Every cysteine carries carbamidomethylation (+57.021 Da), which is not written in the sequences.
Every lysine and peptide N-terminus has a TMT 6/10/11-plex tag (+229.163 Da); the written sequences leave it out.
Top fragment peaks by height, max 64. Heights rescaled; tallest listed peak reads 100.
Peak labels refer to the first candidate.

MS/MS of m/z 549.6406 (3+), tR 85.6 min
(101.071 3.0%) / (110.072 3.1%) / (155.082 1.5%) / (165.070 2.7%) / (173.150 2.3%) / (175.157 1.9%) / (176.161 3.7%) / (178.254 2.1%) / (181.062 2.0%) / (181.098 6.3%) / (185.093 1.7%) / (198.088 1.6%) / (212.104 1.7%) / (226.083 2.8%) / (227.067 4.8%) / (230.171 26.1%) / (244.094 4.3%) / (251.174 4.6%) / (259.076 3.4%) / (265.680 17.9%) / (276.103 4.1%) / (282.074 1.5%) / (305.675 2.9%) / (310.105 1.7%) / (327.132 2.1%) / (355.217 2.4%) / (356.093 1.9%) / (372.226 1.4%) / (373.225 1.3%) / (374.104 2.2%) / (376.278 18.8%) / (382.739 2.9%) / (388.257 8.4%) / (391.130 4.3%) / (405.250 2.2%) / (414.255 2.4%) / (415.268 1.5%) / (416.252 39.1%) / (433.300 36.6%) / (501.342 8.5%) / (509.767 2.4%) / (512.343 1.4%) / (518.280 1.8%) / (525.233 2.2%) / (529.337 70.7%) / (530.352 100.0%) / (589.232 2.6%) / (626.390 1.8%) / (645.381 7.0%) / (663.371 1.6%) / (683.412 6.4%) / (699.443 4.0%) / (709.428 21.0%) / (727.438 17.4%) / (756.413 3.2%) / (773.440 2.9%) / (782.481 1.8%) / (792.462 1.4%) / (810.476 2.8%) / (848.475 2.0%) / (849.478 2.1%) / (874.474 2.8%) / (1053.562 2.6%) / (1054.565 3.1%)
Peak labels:
mz,ion
101.07,imm. Q
155.08,int. PG
230.17,tag ion
244.09,int. QD
265.68,y3^2+
276.10,int. M[Oxidation]Q
376.28,y1
388.26,a1
391.13,int. M[Oxidation]QD
416.25,b1
433.30,y2
501.34,a2
512.34,y3-18
529.34,b2
530.35,y3
589.23,int. PTM[Oxidation]QD
626.39,b3
645.38,y4
699.44,a4
709.43,b4-18
727.44,b4
756.41,y5-17
773.44,y5
810.48,b5-64
874.47,b5
1053.56,b7-64
1054.57,b7-64 isotope
Best hit: WLPTM[Oxidation]QDPGK - 0.99
Modified residues: oxidation on M5 | Bonds covered: 9 of 9 | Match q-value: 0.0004 | Organism: Desulfitobacterium hafniense | Measured neutral mass: 1645.900 Da | Residues whose order the peaks leave open: none

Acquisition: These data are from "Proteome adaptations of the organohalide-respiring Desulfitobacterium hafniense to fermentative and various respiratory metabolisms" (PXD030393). Sample species: Desulfitobacterium hafniense DCB-2. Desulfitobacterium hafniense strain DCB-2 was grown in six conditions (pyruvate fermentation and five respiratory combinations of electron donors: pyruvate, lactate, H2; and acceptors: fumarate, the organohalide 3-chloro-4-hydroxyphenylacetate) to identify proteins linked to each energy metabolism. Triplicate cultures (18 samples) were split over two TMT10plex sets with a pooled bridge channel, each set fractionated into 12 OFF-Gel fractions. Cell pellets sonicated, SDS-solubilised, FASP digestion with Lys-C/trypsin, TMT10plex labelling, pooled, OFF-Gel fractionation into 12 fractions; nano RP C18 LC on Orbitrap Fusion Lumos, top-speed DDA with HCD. Sample conditions: strain: DCB-2; material: cells; extract: OFF-Gel peptide fraction; fraction: 04. Enzyme: trypsin. Acquired on Orbitrap Fusion Lumos with HCD.